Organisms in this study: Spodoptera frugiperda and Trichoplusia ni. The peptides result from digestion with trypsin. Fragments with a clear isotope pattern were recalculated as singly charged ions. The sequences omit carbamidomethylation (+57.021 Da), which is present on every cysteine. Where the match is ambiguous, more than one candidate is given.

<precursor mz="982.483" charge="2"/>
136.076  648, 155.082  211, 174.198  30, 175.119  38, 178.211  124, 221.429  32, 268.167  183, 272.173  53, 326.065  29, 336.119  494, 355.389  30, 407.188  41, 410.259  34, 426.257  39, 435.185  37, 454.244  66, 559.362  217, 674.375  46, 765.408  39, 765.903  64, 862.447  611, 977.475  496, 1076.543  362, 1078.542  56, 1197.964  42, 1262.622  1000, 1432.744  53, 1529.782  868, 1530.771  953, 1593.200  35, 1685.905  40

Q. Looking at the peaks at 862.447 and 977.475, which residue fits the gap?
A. The spacing of 115.028 matches aspartate (D), whose residue mass is 115.027.

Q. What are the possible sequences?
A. GDYVPGIWVDGMDVLATR
Confidence: 99%

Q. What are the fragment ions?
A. 136.076 = Imm-Y; 155.082 = int PG; 175.119 = y1+; 268.167 = int PGI; 336.119 = b3+; 435.185 = b4+; 454.244 = int PGIW; 559.362 = y5+; 862.447 = y8+; 977.475 = y9+; 1076.543 = y10+; 1262.622 = y11+; 1529.782 = y14+